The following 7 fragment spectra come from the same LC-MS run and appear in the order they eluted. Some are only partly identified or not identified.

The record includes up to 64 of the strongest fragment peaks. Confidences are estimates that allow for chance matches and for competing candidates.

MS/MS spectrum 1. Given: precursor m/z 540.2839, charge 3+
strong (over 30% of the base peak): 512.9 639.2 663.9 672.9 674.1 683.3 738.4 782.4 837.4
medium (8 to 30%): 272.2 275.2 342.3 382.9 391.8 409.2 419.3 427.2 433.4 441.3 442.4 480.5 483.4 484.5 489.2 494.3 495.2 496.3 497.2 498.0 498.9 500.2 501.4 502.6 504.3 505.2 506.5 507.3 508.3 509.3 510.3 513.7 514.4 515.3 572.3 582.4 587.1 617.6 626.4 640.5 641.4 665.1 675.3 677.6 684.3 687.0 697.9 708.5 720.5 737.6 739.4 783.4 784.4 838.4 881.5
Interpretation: [+27.9949]-VHM[+15.9949]NLVVVGHVDAGK
Probability: 80%
Close rivals: -
Annotation:
- 275.2: y3
- 342.3: y7++
- 391.8: y8++
- 419.3: b7++
- 441.3: y9++
- 489.2: y5
- 626.4: y6
- 639.2: b5
- 663.9: b12-H2O++
- 672.9: b12++
- 683.3: y7
- 684.3: y7 13C
- 708.5: b13++
- 738.4: b6
- 782.4: y8
- 783.4: y8 13C
- 837.4: b7
- 838.4: b7 13C
- 881.5: y9

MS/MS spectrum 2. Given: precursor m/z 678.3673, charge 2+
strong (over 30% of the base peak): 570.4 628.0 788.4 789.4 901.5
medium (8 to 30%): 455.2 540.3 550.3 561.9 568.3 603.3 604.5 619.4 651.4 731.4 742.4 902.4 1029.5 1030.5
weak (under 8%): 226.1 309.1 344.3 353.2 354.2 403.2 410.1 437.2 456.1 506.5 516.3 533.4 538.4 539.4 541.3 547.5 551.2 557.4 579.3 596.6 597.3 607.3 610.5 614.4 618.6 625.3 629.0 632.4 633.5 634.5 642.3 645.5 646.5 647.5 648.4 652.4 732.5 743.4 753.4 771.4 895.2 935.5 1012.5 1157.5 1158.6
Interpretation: TPQQIGQSLS[+27.9949]LR
Probability: 85%
Close rivals: -
Matched intensity: 72% | Taxon: Trypanosoma cruzi
Annotation:
- 309.1: b3-H2O
- 403.2: y3
- 437.2: b4-H2O
- 455.2: b4
- 456.1: b4 13C
- 516.3: y4
- 540.3: a5
- 550.3: b5-H2O
- 568.3: b5
- 570.4: y10-H2O++
- 579.3: y10++
- 597.3: a6
- 603.3: y5
- 604.5: y5 13C
- 607.3: b6-H2O
- 625.3: b6
- 628.0: y11++
- 731.4: y6
- 732.5: y6 13C
- 753.4: b7
- 771.4: y7-NH3
- 788.4: y7
- 789.4: y7 13C
- 901.5: y8
- 902.4: y8 13C
- 935.5: b9-H2O
- 1012.5: y9-NH3
- 1029.5: y9
- 1030.5: y9 13C

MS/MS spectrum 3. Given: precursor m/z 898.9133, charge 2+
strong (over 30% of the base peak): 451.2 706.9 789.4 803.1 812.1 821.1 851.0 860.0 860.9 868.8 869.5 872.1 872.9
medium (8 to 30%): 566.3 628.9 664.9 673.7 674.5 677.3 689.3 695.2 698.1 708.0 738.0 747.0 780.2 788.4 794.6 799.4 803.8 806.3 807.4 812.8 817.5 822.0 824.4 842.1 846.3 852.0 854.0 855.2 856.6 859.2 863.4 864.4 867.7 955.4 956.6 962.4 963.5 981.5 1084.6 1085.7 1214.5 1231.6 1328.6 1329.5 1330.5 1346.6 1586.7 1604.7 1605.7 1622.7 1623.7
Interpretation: [+27.9949]-GALDRFEREEDFER
Probability: 85%
Close rivals: -
Matched intensity: 39%
Annotation:
- 451.2: y3
- 566.3: y4
- 628.9: y9++
- 677.3: y5-H2O
- 695.2: y5
- 706.9: y10++
- 799.4: b7-H2O
- 806.3: y6-H2O
- 807.4: y6-H2O 13C
- 812.1: b13++ or y12-H2O++
- 817.5: b7
- 821.1: y12++
- 824.4: y6
- 856.6: y13++
- 955.4: b8-H2O
- 1084.6: b9-H2O
- 1085.7: b9-H2O 13C
- 1231.6: b10
- 1328.6: b11-H2O
- 1329.5: b11-H2O 13C
- 1346.6: b11
- 1604.7: b13-H2O
- 1622.7: b13
- 1623.7: b13 13C

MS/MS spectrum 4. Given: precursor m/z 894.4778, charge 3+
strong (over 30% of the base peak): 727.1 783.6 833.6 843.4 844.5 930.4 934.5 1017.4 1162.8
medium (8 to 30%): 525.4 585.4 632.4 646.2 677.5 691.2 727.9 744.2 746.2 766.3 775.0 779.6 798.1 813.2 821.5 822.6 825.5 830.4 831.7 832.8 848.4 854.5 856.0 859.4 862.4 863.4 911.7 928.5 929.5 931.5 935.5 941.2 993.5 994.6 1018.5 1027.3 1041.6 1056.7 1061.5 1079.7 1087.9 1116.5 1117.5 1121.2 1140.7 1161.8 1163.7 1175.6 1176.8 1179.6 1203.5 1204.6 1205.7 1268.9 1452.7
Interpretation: LVAQLPQALSTC[+57.0215]VAIVSSPS[+27.9949]AQDGLK
Probability: 35%
Close rivals: -
Annotation:
- 525.4: b5
- 727.1: b14++
- 746.2: y7
- 783.6: b15++
- 821.5: b8
- 843.4: y8
- 844.5: y8 13C
- 930.4: y9
- 931.5: y9 13C
- 934.5: b9
- 935.5: b9 13C
- 1017.4: y10
- 1018.5: y10 13C
- 1061.5: b21++
- 1116.5: y11
- 1117.5: y11 13C
- 1452.7: b14

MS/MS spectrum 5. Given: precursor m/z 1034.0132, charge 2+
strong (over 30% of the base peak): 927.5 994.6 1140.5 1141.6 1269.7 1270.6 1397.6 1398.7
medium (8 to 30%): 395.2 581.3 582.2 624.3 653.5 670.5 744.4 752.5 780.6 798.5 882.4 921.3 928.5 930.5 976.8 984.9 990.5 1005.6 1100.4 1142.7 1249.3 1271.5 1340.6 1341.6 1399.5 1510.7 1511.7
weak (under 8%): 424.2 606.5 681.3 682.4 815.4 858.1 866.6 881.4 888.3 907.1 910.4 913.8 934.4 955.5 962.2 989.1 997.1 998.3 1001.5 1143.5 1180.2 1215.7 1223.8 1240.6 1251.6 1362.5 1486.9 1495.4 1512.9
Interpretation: AAVTS[+27.9949]VLGAEPIDAYWYGR
Probability: 45%
Close rivals: AAVT[+27.9949]SVLGAEPIDAYWYGR (30%); [+27.9949]-AAVTSVLGAEPIDAYWYGR (5%)
The fragments leave the site open.
Annotation (top candidate):
- 395.2: y3
- 581.3: y4
- 670.5: b7
- 744.4: y5
- 798.5: b9
- 815.4: y6
- 910.4: b10-NH3
- 927.5: b10
- 928.5: b10 13C
- 930.5: y7
- 1140.5: y9
- 1141.6: y9 13C
- 1251.6: y10-H2O
- 1269.7: y10
- 1270.6: y10 13C
- 1340.6: y11
- 1341.6: y11 13C
- 1397.6: y12
- 1398.7: y12 13C
- 1486.9: b15
- 1510.7: y13
- 1511.7: y13 13C

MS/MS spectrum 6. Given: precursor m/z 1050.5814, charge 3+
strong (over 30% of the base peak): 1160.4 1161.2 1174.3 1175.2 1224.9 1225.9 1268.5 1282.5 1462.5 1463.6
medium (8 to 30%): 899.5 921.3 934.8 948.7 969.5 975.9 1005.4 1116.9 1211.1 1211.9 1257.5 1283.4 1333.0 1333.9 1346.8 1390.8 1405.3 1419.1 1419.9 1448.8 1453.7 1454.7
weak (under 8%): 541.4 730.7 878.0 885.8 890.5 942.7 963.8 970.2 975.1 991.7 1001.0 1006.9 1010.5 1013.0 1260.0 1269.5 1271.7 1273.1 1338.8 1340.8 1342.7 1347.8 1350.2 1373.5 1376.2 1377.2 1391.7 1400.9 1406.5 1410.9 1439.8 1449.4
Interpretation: ILSGSEDTPQLLVAAVQGLS[+27.9949]SLGPVSVLDKK
Probability: 15%
Close rivals: ILSGSEDTPQLLVAAVQGLSS[+27.9949]LGPVSVLDKK (15%); ILSGSEDTPQLLVAAVQGLSSLGPVS[+27.9949]VLDKK (5%)
The fragments leave the site open.
Annotation (top candidate):
- 899.5: y18++
- 942.7: y9
- 948.7: y19++
- 1005.4: y20++
- 1010.5: b10-H2O
- 1174.3: y23++
- 1224.9: y24++
- 1257.5: y12
- 1282.5: y25++
- 1346.8: y26++
- 1419.1: y28++
- 1462.5: y29++

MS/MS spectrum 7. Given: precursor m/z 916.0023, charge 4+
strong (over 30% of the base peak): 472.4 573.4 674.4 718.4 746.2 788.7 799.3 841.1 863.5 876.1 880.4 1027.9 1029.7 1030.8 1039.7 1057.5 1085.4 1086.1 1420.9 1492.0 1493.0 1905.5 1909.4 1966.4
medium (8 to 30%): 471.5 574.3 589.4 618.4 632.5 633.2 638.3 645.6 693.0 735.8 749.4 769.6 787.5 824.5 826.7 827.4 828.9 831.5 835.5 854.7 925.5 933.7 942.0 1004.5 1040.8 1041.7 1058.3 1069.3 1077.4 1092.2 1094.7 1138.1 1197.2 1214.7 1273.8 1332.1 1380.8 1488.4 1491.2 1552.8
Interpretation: VLESLSIIGEHIGAAPYDIVPVLEDAGLLTTPVEK at M+2
Probability: 90%
Close rivals: -
Matched intensity: 33% | Taxon: Trypanosoma cruzi
Annotation:
- 472.4: y4
- 573.4: y5
- 574.3: y5 13C
- 674.4: y6
- 746.2: b15++
- 769.6: y7-H2O
- 787.5: y7
- 841.1: y16++
- 876.1: b17++
- 933.7: b18++
- 1030.8: b20-H2O++
- 1039.7: b20++
- 1085.4: y20++
- 1138.1: b22++
- 1273.8: b12-H2O

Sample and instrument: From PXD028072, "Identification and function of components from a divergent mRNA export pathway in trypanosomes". The biological material was derived from Trypanosoma cruzi Dm28c. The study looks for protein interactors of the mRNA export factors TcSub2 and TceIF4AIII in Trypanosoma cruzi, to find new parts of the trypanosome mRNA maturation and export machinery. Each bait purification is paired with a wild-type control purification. The sample: strain: Dm28c; treatment: pull-down bait TcSub2. Proteolytic enzyme: trypsin. Spectra from LTQ Orbitrap XL ETD. MS2 resolution: low (0.5 m/z tolerance).